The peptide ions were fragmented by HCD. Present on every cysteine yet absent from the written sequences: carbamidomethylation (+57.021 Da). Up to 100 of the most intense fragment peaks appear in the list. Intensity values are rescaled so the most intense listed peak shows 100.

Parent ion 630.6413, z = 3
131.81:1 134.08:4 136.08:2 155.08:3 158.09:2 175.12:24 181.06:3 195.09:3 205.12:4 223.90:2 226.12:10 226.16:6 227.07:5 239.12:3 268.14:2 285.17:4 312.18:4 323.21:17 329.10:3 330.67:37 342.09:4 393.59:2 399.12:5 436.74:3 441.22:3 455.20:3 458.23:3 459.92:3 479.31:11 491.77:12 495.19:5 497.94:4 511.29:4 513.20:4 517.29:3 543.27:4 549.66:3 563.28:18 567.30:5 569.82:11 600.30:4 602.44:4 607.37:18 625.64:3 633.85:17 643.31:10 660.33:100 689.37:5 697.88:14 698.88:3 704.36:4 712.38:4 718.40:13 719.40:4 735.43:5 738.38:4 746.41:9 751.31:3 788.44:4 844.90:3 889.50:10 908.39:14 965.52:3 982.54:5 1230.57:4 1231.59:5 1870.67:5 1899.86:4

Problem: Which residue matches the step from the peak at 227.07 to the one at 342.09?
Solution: The residue mass of aspartate (D) is 115.03, which matches the gap of 115.02.

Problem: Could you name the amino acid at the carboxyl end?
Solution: Arginine (R).

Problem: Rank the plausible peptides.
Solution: (pyro)-QDDGPQQRPPKPGGHHR
Probability correct: 99%

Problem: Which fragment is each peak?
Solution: 155.08 -> GP internal, 158.09 -> y1-NH3+, 175.12 -> y1+, 195.09 -> GH internal, 226.12 -> PQ internal, 226.16 -> PK internal, 227.07 -> b2+, 285.17 -> QR internal, 312.18 -> y2+, 323.21 -> PPK internal, 330.67 -> y6++, 342.09 -> b3+, 399.12 -> b4+, 479.31 -> RPPK internal, 491.77 -> y9++, 563.28 -> y5+, 569.82 -> y10++, 633.85 -> y11++, 643.31 -> y6-NH3+, 660.33 -> y6+, 689.37 -> y12-NH3++, 697.88 -> y12++, 746.41 -> y13++, 788.44 -> y7+, 908.39 -> b8+, 965.52 -> y9-NH3+, 982.54 -> y9+